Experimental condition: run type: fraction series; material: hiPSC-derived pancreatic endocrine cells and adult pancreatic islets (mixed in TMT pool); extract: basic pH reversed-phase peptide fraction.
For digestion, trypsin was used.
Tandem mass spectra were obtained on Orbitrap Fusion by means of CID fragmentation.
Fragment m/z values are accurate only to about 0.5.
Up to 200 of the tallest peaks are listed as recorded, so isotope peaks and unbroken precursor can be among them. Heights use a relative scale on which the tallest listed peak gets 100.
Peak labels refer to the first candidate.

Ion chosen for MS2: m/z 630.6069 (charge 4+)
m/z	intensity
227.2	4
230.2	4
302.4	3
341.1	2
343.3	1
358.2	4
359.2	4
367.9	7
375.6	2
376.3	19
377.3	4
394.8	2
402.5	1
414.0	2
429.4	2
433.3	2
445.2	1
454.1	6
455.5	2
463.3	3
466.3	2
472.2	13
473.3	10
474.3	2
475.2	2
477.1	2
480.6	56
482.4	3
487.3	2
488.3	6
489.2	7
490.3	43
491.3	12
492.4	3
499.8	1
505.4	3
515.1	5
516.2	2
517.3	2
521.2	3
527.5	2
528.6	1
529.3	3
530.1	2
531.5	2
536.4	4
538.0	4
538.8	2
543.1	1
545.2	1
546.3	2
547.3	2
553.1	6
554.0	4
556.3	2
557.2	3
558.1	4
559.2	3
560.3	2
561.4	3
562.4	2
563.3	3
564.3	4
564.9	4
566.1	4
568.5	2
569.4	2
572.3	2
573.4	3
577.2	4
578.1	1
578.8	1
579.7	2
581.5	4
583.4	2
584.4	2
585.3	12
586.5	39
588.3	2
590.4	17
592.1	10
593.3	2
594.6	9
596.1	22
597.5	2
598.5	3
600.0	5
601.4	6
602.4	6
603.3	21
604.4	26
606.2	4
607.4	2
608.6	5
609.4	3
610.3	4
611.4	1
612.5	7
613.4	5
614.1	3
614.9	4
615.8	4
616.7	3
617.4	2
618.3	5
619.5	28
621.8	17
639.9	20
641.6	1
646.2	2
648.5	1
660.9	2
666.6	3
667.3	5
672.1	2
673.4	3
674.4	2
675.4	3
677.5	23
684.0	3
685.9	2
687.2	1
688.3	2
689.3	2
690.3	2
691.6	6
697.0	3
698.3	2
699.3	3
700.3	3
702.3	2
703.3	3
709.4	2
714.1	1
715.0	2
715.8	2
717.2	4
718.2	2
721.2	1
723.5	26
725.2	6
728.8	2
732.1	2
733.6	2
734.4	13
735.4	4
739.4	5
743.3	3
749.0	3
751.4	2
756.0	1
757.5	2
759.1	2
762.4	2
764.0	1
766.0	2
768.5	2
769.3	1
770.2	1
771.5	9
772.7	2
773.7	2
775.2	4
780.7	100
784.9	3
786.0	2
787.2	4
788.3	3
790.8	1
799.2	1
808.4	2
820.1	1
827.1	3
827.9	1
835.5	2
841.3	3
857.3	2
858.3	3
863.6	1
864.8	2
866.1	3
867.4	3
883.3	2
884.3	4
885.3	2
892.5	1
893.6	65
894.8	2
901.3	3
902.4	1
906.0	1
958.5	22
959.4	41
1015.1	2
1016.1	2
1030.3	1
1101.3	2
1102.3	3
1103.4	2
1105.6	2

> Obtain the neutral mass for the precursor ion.
Taking the proton mass 1.00728 off the m/z and then multiplying by 4 gives 2518.398 Da.

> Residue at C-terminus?
K, that is, lysine.

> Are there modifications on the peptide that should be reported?
Affirmative: a TMT 6/10/11-plex tag on the N-terminus, oxidation on M1, a TMT 6/10/11-plex tag on K4 and a TMT 6/10/11-plex tag on K15.

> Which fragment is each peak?
y1 (376.3), y2 (490.3), y3 (603.3), y4 (734.4), y6++ (480.6), y8++ (594.6), b3 (618.3), b8++ (723.5), b9++ (780.7), b11++ (893.6), b12++ (959.4), b4-NH3 (958.5), b9-H2O++ (771.5), a3 (590.4), y3-H2O or y8-H2O++ (585.3), y2 isotope (491.3), y4 isotope (735.4)

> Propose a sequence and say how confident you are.
1. (tmt)-M(ox)QLK(tmt)PMEINPEMLNK(tmt) (almost certain)

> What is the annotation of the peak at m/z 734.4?
Assignment for m/z 734.4: y4, i.e. the last 4 residues (MLNK), charge 1+.

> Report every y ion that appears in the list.
y1, y2, y3, y4, y6 and y8.